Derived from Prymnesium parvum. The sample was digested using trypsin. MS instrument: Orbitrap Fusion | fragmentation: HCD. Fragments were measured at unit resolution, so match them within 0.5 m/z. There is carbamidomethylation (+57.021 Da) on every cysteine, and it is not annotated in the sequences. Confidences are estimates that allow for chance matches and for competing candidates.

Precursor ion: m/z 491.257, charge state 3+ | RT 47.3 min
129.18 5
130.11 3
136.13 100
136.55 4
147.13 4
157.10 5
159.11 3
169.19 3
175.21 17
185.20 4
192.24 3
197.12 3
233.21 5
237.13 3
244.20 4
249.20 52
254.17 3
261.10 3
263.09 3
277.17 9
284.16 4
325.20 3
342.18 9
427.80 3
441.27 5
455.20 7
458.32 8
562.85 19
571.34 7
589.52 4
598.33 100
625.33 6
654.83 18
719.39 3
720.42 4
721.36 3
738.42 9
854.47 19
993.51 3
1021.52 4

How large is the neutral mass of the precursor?
In daltons, 1470.749, from (m/z − 1.00728) × 3.

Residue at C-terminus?
R = arginine.

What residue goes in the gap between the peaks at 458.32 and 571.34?
Gap of 113.02 observed, consistent with residue mass 113.08 for leucine or isoleucine (L/I).

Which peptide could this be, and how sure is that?
YLAGGRPGELPGER
P(correct): 0.99

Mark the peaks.
- 136.13: imm(Y)
- 157.10: y_1-H2O
- 175.21: y_1
- 249.20: a_2
- 277.17: b_2
- 427.80: y_8²⁺
- 441.27: y_4-NH3
- 458.32: y_4
- 562.85: y_11²⁺
- 571.34: y_5
- 598.33: y_12²⁺
- 654.83: y_13²⁺
- 854.47: y_8
- 993.51: y_9-NH3

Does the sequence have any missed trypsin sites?
No missed cleavages.

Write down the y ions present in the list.
y1, y4, y5, y8, y11, y12 and y13.

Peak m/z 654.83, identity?
The signal at m/z 654.83 corresponds to y_13²⁺, namely the last 13 residues (LAGGRPGELPGER), charge 2+.

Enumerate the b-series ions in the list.
b2.